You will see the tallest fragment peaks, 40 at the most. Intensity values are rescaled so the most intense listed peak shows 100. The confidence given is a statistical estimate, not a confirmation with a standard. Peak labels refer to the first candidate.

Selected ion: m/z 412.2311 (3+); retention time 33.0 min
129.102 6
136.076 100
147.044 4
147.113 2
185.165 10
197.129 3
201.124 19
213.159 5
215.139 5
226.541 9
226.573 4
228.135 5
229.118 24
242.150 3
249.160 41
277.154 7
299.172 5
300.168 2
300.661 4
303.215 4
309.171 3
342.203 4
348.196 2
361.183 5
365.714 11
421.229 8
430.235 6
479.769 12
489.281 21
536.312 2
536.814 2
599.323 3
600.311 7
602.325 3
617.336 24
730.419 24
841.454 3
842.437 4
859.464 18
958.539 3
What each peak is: y1 = 147.113, y2 = 303.215, y4 = 489.281, y5 = 617.336, y5^2+ = 309.171, y6 = 730.419, y6^2+ = 365.714, y7 = 859.464, y7^2+ = 430.235, y8 = 958.539, y8^2+ = 479.769, y9^2+ = 536.312, b2 = 277.154, y1-18 = 129.102, y5-18 = 599.323, y5-17 = 600.311, y5-18^2+ = 300.168, y5-17^2+ = 300.661, y7-18 = 841.454, y7-17 = 842.437, y7-18^2+ = 421.229, a2 = 249.160, int(IV-28) = 185.165, int(VE-28) = 201.124, int(IV) = 213.159, int(VE) = 229.118, int(IQ) = 242.150, int(IQG) = 299.172, int(IVE) = 342.203, imm(Y) = 136.076, y9^2+ iso1 = 536.814
Sequence: YIVEIQGERK
Chance of being right: 99%
Molecular formula: C55H91N15O17
Precursor error: -0.2 ppm
Bonds covered: 8 of 9
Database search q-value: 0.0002
Protein: Uncharacterized protein (CBS1_04960, A0ABX5QRW9)
Residues the ladder does not order: G7-E8

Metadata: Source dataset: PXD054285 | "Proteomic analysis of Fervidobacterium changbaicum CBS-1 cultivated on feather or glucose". Sample source (organism): Fervidobacterium changbaicum. Conditions of this sample: strain: CBS-1; genome: CP026721. For digestion, trypsin was used. Instrument | Orbitrap Exploris 480.